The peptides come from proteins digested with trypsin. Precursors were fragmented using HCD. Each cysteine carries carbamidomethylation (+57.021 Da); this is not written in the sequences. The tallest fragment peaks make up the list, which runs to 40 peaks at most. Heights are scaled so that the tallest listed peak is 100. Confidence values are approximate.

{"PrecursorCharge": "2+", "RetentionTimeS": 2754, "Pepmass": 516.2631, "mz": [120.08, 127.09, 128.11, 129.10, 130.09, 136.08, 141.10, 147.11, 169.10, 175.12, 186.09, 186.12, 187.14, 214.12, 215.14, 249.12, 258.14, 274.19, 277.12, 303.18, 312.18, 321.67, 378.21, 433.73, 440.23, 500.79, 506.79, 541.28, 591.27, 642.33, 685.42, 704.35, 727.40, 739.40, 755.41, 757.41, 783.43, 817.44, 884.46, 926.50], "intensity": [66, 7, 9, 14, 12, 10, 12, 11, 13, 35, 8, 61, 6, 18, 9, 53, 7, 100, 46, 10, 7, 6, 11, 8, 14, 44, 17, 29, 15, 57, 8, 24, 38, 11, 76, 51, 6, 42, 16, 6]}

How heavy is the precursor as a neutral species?
Evaluating 2 × (m/z − 1.00728) gives 1030.512 Da.

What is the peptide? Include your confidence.
1) FELTTHQR | very strong

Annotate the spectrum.
y(1) +R (175.12) | y(2) +Q (303.18) | y(3) +H (440.23) | y(4) +T (541.28) | y(5) +T (642.33) | y(5)^2+ (321.67) | y(6) +L (755.41) | y(6)^2+ (378.21) | y(7) +E (884.46) | b(2) +FE (277.12) | y(7)-H2O^2+ (433.73) | a(2) (249.12) | internal-LT-CO (187.14) | internal-LT (215.14) | imm. F (120.08)

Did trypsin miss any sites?
Missed cleavages: none.